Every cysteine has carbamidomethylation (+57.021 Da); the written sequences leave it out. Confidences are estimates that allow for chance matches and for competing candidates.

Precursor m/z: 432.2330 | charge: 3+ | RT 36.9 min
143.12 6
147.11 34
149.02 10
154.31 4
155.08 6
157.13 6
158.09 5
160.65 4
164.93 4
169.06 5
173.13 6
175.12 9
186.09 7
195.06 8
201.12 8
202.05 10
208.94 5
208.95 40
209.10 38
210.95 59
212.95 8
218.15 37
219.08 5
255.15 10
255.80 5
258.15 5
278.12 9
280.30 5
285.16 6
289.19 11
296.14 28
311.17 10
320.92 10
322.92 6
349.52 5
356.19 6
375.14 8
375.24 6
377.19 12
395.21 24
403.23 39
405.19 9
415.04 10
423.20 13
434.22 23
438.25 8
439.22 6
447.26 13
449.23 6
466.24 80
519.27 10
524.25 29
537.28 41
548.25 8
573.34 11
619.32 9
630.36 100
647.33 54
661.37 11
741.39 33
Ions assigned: y7 (630.36), b5 (466.24), b7-H2O (647.33), b6 (537.28), y4 (403.23), b2 (209.10), y2 (218.15), y1 (147.11), y8-NH3 (741.39), b3 (296.14), b4 (395.21), b4-H2O (377.19), y6 (573.34), y3 (289.19), b6-H2O (519.27), b3-H2O (278.12), y2-NH3 (201.12), internal QG (186.09), internal GIN (285.16), internal QGGI (356.19), internal QG-CO (158.09)
Candidates, best first:
1. AHSVAAQGGINAAK - 0.99
Mods: none
Molecular formula: C54H91N19O18
Calculated mass: 1293.6789 Da
Error: -1.4 ppm
Share of listed intensity explained: 59%
Backbone bonds with an ion: 11 of 13
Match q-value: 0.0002
Protein's organism: Bdellovibrio bacteriovorus
Precursor neutral mass: 1293.677 Da
Stretches of unproven order: A1-H2, G9-I10

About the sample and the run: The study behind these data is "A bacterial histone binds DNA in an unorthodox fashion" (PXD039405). The sample: organism: Bdellovibrio bacteriovorus; material: cells; extract: whole cell extract; method: Q Exactive, HCD, 120 min gradient. Enzyme used for proteolysis: trypsin. The method of fragmentation was HCD.